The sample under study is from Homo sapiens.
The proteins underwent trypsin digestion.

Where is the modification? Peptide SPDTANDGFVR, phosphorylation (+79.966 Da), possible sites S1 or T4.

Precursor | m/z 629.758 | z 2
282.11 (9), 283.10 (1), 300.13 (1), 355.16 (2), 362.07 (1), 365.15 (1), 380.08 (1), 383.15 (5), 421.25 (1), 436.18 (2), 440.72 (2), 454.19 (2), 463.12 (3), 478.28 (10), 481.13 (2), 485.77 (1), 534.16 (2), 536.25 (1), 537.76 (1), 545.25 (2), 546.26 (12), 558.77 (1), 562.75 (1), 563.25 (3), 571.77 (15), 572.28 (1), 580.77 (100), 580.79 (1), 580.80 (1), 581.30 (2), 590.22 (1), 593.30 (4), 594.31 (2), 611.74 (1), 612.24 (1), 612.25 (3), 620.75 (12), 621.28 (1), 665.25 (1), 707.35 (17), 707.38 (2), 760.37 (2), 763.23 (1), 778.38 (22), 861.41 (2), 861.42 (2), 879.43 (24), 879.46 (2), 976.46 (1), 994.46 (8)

Answer: S1 (S[Phospho]PDTANDGFVR). Evidence: y10++ at 546.26, y8 at 879.43 and y9 at 994.46. Fits S1. Does not fit T4.

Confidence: 0.99
Marked peaks: {"b3-H3PO4": 282.11, "b3-H2O": 362.07, "b3": 380.08, "b4-H3PO4": 383.15, "y3": 421.25, "b5-H3PO4": 454.19, "b4-H2O": 463.12, "y4": 478.28, "b4": 481.13, "b5-H2O": 534.16, "y10++": 546.26, "prec-H3PO4++": 580.77, "y5": 593.30, "prec-H2O++": 620.75, "y6": 707.35, "y7-H2O": 760.37, "b7-H2O": 763.23, "y7": 778.38, "y8-H2O": 861.42, "y8": 879.43, "y9-H2O": 976.46, "y9": 994.46}